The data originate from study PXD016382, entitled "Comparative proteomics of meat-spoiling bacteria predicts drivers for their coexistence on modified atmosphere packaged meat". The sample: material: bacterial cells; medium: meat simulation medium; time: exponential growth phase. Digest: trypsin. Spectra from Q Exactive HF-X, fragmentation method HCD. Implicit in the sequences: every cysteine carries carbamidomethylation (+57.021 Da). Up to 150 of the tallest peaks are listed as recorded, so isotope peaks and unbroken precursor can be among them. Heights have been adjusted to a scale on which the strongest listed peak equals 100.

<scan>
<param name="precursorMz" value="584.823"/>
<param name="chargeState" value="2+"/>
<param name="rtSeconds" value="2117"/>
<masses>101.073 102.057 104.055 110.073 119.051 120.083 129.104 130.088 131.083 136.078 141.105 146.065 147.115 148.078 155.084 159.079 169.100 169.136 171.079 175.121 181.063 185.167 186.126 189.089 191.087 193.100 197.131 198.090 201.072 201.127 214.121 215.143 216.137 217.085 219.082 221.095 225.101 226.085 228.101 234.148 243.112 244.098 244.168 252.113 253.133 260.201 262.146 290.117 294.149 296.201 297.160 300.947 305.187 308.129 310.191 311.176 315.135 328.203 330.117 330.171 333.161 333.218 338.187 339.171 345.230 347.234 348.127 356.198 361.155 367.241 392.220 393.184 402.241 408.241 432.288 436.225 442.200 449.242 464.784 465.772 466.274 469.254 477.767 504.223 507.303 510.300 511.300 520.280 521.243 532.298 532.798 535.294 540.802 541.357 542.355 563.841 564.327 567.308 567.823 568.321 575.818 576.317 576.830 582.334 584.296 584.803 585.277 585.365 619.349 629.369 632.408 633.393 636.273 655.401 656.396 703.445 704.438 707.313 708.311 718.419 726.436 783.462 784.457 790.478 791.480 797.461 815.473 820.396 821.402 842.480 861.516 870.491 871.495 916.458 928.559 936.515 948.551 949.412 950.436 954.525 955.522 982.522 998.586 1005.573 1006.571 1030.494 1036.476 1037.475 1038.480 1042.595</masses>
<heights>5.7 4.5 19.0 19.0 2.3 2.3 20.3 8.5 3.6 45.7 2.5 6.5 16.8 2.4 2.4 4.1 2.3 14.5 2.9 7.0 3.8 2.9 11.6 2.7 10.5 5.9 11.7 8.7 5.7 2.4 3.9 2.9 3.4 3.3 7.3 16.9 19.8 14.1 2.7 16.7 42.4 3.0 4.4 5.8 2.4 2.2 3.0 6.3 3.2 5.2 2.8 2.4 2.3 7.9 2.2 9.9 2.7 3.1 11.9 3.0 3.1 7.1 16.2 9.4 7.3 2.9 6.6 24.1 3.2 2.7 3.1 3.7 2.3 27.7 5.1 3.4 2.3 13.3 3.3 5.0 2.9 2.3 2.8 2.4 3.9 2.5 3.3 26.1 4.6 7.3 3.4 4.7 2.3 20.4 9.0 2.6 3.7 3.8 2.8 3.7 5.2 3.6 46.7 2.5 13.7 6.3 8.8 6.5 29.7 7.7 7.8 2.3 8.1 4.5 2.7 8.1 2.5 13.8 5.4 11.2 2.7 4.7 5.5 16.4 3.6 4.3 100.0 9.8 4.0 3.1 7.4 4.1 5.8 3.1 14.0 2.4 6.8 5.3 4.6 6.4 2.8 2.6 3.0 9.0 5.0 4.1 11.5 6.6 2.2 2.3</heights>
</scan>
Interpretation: YGSASASIVVSK (confidence 0.99)
Modifications: none
Calculated mass: 1167.6136 Da
Matched intensity: 20%
Cleavages seen: 10 of 11
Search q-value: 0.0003
Protein's organism: Brochothrix thermosphacta
Neutral mass: 1167.631 Da
Peak assignments:
| m/z | ion |
|---|---|
| 129.104 | y1-18 |
| 130.088 | y1-17 |
| 136.078 | imm. Y |
| 147.115 | y1 |
| 193.100 | a2 |
| 216.137 | y2-18 |
| 221.095 | b2 |
| 234.148 | y2 |
| 290.117 | b3-18 |
| 308.129 | b3 |
| 333.218 | y3 |
| 361.155 | b4-18 |
| 432.288 | y4 |
| 465.772 | y10-18^2+ |
| 466.274 | y10-18^2+ 13C |
| 575.818 | parent-18^2+ |
| 576.317 | parent-18^2+ 13C |
| 632.408 | y6 |
| 703.445 | y7 |
| 790.478 | y8 |
| 791.480 | y8 13C |
| 861.516 | y9 |
| 948.551 | y10 |
| 1005.573 | y11 |
| 1006.571 | y11 13C |